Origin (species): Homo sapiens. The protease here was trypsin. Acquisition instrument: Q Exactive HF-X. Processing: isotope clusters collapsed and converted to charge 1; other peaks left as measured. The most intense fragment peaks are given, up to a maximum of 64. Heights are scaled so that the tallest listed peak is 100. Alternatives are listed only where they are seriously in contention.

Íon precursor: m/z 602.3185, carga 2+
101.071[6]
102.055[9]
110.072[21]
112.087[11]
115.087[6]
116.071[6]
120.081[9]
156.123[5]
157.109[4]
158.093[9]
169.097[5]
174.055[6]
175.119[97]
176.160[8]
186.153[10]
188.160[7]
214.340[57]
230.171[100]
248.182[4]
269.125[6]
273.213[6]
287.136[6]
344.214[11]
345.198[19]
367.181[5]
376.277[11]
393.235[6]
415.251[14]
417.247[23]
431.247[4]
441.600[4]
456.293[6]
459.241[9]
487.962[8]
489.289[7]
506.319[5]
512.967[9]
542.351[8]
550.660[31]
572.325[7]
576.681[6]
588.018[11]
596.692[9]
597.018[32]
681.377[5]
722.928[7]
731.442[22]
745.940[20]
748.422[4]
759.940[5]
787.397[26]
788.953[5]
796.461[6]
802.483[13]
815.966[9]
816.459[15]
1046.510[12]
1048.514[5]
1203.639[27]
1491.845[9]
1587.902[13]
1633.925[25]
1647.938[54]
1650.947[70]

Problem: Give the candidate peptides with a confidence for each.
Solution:
1. [TMT6plex]-NAWADIER | probable, 90%

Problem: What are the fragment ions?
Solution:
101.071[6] unknown
102.055[9] imm(E)
110.072[21] unknown
112.087[11] imm(R-17)
115.087[6] unknown
116.071[6] unknown
120.081[9] unknown
156.123[5] unknown
157.109[4] y1-18
158.093[9] y1-17
169.097[5] unknown
174.055[6] unknown
175.119[97] y1
176.160[8] unknown
186.153[10] unknown
188.160[7] unknown
214.340[57] unknown
230.171[100] cleaved tag
248.182[4] unknown
269.125[6] unknown
273.213[6] unknown
287.136[6] y2-17
344.214[11] b1
345.198[19] unknown
367.181[5] unknown
376.277[11] unknown
393.235[6] unknown
415.251[14] b2
417.247[23] y3
431.247[4] unknown
441.600[4] unknown
456.293[6] unknown
459.241[9] unknown
487.962[8] unknown
489.289[7] unknown
506.319[5] unknown
512.967[9] unknown
542.351[8] unknown
550.660[31] unknown
572.325[7] unknown
576.681[6] unknown
588.018[11] unknown
596.692[9] unknown
597.018[32] unknown
681.377[5] unknown
722.928[7] unknown
731.442[22] unknown
745.940[20] unknown
748.422[4] unknown
759.940[5] unknown
787.397[26] b5
788.953[5] unknown
796.461[6] unknown
802.483[13] unknown
815.966[9] unknown
816.459[15] unknown
1046.510[12] unknown
1048.514[5] unknown
1203.639[27] precursor
1491.845[9] unknown
1587.902[13] unknown
1633.925[25] unknown
1647.938[54] unknown
1650.947[70] unknown